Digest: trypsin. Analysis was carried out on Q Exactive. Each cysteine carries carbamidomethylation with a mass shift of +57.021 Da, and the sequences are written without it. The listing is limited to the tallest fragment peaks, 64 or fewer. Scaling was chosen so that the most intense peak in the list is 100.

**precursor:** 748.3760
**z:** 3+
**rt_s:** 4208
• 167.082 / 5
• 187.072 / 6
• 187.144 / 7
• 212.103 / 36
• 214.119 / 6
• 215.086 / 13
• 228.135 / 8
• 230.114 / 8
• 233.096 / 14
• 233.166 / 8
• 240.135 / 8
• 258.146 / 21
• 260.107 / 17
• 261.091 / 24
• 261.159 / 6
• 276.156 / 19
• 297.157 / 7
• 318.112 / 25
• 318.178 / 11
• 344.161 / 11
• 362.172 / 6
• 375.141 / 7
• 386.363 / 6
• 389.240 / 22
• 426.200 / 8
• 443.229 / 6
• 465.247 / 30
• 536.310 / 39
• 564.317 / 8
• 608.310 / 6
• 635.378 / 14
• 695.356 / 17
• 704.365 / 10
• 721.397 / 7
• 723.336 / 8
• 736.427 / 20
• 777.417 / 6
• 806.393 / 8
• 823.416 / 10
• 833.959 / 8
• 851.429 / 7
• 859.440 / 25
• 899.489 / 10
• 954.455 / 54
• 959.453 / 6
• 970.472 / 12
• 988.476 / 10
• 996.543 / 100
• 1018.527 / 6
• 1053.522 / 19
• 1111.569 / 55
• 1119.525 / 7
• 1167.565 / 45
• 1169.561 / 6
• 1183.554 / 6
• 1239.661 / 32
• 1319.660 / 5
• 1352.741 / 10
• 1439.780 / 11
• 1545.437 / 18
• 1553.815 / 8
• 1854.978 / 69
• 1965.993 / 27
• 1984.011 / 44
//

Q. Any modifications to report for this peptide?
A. No, none to report.

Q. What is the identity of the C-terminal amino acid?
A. That is lysine (K).

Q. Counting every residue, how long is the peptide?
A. The peptide is 20 residues long.

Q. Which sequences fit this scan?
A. GAMEGMLNSLKDPYTVFIEK (confidence 99%)

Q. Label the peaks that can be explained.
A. 996.543 [y8]; 1854.978 [y16]; 1111.569 [y9]; 1984.011 [y17]; 536.310 [y4]; 1239.661 [y10]; 1965.993 [y17-H2O]; 318.112 [internal MEG]; 261.091 [internal ME]; 389.240 [y3]; 258.146 [y2-H2O]; 736.427 [y6]; 276.156 [y2]; 260.107 [b3]; 233.096 [internal ME-CO]; 635.378 [y5]; 344.161 [internal PYT-H2O]; 1439.780 [y12]; 1352.741 [y11]; 899.489 [y7]; 1553.815 [y13]; 233.166 [internal FI-CO]; 833.959 [y14 2+]; 228.135 [internal LN]; 721.397 [internal PYTVFI]; 362.172 [internal PYT]; 187.072 [internal EG]; 777.417 [y13 2+]; 608.310 [internal PYTVF]; 261.159 [internal FI]
Probably co-isolated: GTAVNVMQMVFGNK [z=2] - 230.114 [b3]; 318.178 [y3]; 443.229 [b5]; 465.247 [y4]; 564.317 [y5]; 695.356 [y6]; 823.416 [y7]; 954.455 [y8]; 1053.522 [y9]; 1167.565 [y10]